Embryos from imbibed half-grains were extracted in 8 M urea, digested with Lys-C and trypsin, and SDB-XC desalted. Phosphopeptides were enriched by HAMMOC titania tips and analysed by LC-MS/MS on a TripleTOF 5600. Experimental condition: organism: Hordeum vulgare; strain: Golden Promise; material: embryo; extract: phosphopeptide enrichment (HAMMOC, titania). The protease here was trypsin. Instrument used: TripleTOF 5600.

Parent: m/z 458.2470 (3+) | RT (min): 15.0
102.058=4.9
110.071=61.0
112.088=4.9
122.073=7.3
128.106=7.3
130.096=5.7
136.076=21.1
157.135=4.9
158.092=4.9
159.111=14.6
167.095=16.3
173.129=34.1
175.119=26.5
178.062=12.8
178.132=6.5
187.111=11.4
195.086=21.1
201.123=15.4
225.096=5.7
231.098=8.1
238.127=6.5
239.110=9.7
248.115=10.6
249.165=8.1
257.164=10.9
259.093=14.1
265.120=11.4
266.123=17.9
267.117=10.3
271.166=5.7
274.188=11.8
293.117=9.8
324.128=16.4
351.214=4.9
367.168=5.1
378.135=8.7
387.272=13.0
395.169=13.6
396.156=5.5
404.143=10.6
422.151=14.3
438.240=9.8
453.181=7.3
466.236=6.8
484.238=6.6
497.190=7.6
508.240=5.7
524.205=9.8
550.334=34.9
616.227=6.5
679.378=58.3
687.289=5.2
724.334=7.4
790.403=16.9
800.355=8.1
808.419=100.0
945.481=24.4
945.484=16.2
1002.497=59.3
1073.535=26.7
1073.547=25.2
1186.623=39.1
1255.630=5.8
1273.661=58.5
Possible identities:
* VSLAGHEEYIVR: 99%
Modified residues: none
Precursor error: +3.3 ppm
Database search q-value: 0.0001
Residues whose order the peaks leave open: none
Fragment ions:
y1+: 175.12
y2+: 274.19
y3+: 387.27
y4+: 550.33
y5+: 679.38
y6+: 808.42
y7+: 945.48
y8+: 1002.50
y9+: 1073.54
y10+: 1186.62
y11+: 1273.66
b2+: 187.11
y1-NH3+: 158.09
y2-NH3+: 257.16
y6-H2O+: 790.40
y11-H2O+: 1255.63
a2+: 159.11
int. GH-CO: 167.10
int. SL-CO: 173.13
int. GH: 195.09
int. SL: 201.12
int. EE-CO: 231.10
int. EE: 259.09
int. AGH: 266.12
int. GHE: 324.13
int. AGHE: 395.17
immonium H: 110.07
immonium R-NH3: 112.09
immonium Y: 136.08